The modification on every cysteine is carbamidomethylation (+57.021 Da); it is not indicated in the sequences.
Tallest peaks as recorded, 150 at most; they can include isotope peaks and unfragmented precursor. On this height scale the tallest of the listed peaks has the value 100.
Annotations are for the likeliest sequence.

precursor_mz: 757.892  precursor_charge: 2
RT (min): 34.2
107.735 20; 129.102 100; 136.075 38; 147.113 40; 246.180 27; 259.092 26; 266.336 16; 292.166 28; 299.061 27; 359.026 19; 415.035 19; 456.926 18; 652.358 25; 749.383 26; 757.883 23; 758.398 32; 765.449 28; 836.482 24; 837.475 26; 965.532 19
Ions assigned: y1 = 147.11 | y2 = 246.18 | y6 = 652.36 | y7 = 765.45 | y8 = 836.48 | y9 = 965.53 | b2 = 259.09 | y1-H2O = 129.10 | precursor-NH3++ = 749.38 | precursor++ = 757.88 | int(YK) = 292.17 | immonium Y = 136.08
Candidate: EEYKEAISYGVVK, confident, 99%
Mods: none
Chemical formula: C69H107N15O23
Calculated monoisotopic mass: 1513.7664 Da
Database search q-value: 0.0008
Organism: Aspergillus brasiliensis
Precursor neutral mass: 1513.769 Da

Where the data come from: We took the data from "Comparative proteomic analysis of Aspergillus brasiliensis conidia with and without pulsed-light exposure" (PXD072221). Material from Aspergillus brasiliensis CBS 101740 was analysed. Sample conditions: strain: CBS 101740; material: conidia; treatment: pulsed light; dose: 1.24 J/cm2. The peptides result from digestion with trypsin. Acquisition was done on Q Exactive HF.